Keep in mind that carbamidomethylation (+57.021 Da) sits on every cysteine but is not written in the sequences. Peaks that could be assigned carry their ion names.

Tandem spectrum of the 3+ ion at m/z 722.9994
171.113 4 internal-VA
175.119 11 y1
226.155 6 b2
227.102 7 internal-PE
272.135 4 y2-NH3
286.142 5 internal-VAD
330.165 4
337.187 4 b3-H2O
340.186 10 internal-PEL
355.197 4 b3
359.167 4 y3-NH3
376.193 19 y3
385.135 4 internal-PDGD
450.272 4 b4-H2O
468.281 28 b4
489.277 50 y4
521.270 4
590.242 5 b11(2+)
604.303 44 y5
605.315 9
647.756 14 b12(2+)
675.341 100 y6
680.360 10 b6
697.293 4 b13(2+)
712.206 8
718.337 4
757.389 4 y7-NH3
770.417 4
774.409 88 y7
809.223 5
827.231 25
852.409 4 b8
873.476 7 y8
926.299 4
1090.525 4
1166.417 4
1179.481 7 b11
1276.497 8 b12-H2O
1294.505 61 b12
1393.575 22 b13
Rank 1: KPELPDGDN(-17.03)DDDVVADISNR
Match probability: 70%
Lower-ranked matches: other (30%)

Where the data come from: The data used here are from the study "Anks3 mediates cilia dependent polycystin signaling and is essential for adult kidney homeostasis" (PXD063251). The sample was prepared from Mus musculus. The sample: strain: Pkd1 flox/flox; Pax8rtTA; TetOCre; material: primary kidney cell culture; extract: anti-Anks3 immunoprecipitate, 75 kDa gel band. Cleavage enzyme: trypsin. The instrument used was Q Exactive Plus.